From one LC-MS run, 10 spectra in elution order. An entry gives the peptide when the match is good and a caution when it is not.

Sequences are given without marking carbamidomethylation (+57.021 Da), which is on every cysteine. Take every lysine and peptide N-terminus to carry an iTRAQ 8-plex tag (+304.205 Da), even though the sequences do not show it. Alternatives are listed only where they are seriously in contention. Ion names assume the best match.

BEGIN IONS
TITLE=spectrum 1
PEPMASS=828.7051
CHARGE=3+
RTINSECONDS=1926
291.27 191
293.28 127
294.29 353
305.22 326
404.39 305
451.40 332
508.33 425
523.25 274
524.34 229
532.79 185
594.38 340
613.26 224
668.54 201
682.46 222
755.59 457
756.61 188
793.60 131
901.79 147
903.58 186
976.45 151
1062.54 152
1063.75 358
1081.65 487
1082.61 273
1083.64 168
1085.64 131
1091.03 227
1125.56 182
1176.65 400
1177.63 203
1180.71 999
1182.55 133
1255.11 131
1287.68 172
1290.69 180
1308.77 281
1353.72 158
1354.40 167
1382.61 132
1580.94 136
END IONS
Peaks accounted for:
ion	m/z
y1	451.40
y2	508.33
y3	668.54
y4	755.59
y6	1062.54
y7	1176.65
b2	594.38
b6	1081.65
b7	1180.71
b8	1308.77
y8-17	1287.68
b8-18	1290.69
y4 isotope	756.61
b6 isotope	1082.61
y7 isotope	1177.63
Best candidate: W(+31.99)AEDNEVQNCM(+15.99)SCGK (fairly high)

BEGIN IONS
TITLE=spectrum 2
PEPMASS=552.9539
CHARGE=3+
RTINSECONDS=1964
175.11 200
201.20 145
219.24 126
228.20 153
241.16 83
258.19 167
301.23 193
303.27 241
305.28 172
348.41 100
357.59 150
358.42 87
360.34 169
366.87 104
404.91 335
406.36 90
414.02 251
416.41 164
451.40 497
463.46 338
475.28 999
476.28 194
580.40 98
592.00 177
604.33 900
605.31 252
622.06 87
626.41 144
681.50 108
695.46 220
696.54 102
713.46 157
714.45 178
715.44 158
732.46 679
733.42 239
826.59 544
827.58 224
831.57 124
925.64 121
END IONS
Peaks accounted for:
ion	m/z
y1	175.11
y2	303.27
y3	360.34
y4	475.28
y5	604.33
y6	732.46
y6(2+)	366.87
y7	831.57
y7(2+)	416.41
b1	406.36
b4	713.46
b5	826.59
b6	925.64
b8(2+)	592.00
y6-18	714.45
b4-18	695.46
b6(2+) or b2	463.46
b3 or y11(2+)	626.41
y4 isotope	476.28
y5 isotope	605.31
b4-18 isotope	696.54
y6 isotope	733.42
b5 isotope	827.58
Best candidate: TGYSLVQEN(+0.98)GQR (high)

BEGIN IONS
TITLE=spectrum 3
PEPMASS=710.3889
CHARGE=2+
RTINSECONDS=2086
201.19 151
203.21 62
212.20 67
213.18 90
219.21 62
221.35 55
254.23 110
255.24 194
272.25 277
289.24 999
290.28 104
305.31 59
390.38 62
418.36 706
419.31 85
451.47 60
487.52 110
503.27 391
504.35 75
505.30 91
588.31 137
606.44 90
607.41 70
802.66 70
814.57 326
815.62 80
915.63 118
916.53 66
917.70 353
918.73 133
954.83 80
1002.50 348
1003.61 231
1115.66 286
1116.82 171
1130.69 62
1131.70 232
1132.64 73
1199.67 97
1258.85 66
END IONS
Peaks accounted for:
ion	m/z
y2	289.24
y4	503.27
y7	814.57
y8	915.63
y9	1002.50
b1	418.36
b2	505.30
b3	606.44
b5	802.66
b6	917.70
b8	1131.70
y2-17	272.25
b2-18	487.52
b3-18	588.31
a1	390.38
b1 isotope	419.31
y4 isotope	504.35
y7 isotope	815.62
y8 isotope	916.53
b6 isotope	918.73
y9 isotope	1003.61
b8 isotope	1132.64
Best candidate: ISTPVDVN(+0.98)NR (high)

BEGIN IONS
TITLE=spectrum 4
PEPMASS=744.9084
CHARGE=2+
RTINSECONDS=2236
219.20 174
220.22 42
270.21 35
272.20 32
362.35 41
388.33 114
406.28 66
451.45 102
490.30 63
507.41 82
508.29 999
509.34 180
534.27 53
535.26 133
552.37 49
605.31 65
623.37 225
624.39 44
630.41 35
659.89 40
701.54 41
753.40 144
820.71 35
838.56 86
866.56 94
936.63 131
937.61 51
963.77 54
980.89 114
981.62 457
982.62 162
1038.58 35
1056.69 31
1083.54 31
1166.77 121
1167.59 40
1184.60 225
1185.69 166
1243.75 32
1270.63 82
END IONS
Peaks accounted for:
ion	m/z
y1	451.45
y2	508.29
y3	623.37
y6	1083.54
b1	406.28
b2	535.26
b3	753.40
b4	866.56
b5	981.62
b6	1038.58
y2-18	490.30
y3-18	605.31
y5-18	936.63
a2	507.41
a4	838.56
y2 isotope	509.34
y3 isotope	624.39
b5 isotope	982.62
Best candidate: TEW(+31.99)LDGK (fairly high)

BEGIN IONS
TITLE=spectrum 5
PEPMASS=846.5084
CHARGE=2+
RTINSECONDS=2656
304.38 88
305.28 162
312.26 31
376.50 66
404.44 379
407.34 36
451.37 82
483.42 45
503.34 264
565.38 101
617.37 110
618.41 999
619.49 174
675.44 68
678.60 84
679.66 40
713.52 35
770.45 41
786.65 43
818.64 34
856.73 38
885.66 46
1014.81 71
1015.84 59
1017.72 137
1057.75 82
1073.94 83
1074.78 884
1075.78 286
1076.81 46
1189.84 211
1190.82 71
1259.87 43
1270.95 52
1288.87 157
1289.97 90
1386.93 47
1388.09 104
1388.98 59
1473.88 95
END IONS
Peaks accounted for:
ion	m/z
y1	451.37
y2	565.38
y3	678.60
y6	1017.72
y7	1074.78
y8	1189.84
y9	1288.87
b1	404.44
b2	503.34
b3	618.41
b4	675.44
b7	1014.81
y7-17	1057.75
y9-18	1270.95
a1	376.50
b3 isotope	619.49
y3 isotope	679.66
y7 isotope	1075.78
y8 isotope	1190.82
y9 isotope	1289.97
Best candidate: VVN(+0.98)GPEILNK (high)

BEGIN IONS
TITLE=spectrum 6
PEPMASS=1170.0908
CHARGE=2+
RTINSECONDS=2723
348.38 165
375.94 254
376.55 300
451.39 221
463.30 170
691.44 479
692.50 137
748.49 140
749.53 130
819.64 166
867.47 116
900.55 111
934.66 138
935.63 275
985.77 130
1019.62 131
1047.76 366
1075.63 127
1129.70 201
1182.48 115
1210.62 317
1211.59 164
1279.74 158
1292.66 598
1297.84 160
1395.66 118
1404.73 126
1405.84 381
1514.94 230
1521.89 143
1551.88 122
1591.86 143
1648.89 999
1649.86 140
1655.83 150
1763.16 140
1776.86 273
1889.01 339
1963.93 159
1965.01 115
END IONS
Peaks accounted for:
ion	m/z
y1	451.39
y5	985.77
y7	1129.70
y8	1292.66
y9	1405.84
y11	1591.86
y12	1648.89
y15	1963.93
b1	376.55
b2	463.30
b4	691.44
b5	748.49
b6	819.64
b7	934.66
b8	1047.76
b9	1210.62
b10	1297.84
b12	1514.94
b15	1889.01
b10-18	1279.74
a1	348.38
a8	1019.62
b4 isotope	692.50
b9 isotope	1211.59
y12 isotope	1649.86
y15 isotope	1965.01
Best candidate: ASLN(+0.98)GADIYSGCCTLK (high)

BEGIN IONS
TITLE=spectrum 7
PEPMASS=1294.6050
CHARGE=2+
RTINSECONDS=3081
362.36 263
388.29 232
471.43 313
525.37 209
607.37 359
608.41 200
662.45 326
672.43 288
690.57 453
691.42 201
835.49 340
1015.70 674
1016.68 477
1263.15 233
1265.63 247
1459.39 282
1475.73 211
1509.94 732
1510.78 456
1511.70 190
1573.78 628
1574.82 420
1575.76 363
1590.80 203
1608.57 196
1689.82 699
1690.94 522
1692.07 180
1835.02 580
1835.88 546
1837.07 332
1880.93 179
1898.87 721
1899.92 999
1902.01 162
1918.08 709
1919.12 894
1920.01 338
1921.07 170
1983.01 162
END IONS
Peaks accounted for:
ion	m/z
y12	1573.78
y15	1898.87
b3	690.57
b6	1015.70
b11	1689.82
b13	1918.08
y15-18	1880.93
b2-18	525.37
b3-18	672.43
a3	662.45
b3 isotope	691.42
b6 isotope	1016.68
b11 isotope	1690.94
b13 isotope	1919.12
Best candidate: THFPLDVQW(+31.99)NDLDYM(+15.99)DAR (very low)

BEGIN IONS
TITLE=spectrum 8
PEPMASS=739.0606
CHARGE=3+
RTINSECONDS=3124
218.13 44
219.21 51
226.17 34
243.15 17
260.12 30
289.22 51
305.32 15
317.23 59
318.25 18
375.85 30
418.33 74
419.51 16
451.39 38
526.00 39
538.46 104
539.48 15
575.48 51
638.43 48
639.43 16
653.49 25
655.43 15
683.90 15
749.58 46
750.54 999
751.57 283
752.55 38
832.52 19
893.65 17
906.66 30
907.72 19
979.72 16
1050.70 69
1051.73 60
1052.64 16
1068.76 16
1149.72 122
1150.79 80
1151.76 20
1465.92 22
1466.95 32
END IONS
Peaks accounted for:
ion	m/z
y1	451.39
y1(2+)	226.17
y2	538.46
y3	653.49
y4	750.54
y4(2+)	375.85
y6	906.66
b1	418.33
b7	1050.70
b7(2+)	526.00
b8	1149.72
b8(2+)	575.48
b11	1465.92
b1 isotope	419.51
y2 isotope	539.48
y4 isotope	751.57
y6 isotope	907.72
b8 isotope	1150.79
Best candidate: ILD(-18.01)GM(+15.99)FAVCGVPDSK (fairly high)

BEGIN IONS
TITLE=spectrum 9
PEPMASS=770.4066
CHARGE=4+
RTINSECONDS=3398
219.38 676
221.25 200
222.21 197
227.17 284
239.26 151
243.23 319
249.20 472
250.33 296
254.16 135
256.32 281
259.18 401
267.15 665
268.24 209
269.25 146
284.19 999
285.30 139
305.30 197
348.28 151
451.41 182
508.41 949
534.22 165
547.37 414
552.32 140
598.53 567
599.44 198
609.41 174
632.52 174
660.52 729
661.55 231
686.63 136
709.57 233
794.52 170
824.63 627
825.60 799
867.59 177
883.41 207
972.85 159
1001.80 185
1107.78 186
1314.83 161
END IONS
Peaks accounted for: none
Best candidate: unknown

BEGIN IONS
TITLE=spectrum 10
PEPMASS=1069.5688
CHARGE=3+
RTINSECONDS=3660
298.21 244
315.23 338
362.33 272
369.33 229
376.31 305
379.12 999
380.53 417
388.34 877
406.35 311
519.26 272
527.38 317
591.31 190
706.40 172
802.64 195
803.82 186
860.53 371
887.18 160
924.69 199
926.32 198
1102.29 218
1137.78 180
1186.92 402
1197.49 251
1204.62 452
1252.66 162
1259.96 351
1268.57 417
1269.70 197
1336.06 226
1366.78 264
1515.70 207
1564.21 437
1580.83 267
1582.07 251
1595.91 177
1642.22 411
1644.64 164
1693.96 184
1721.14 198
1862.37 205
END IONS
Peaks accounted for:
ion	m/z
y8	924.69
y11	1197.49
y12	1268.57
y20(2+)	1259.96
b1	406.35
b2	519.26
b5	802.64
b7	1336.06
b9	1564.21
y12 isotope	1269.70
Best candidate: TLAVITKLDLM(+15.99)DAGTDAM(+31.99)DVLMGR (very low); alternatively TLAVITKLDLM(+31.99)DAGTDAMDVLM(+15.99)GR (very low)

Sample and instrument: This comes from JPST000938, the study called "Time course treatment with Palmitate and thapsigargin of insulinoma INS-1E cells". The sample originates from Rattus rattus. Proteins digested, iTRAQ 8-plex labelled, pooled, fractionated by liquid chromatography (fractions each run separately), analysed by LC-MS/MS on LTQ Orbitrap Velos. Conditions of this sample: material: INS-1E insulinoma cells; strain: INS-1E. The protease used was trypsin. Instrument: LTQ Orbitrap Velos, CID. Fragments were measured at unit resolution, so match them within 0.5 m/z.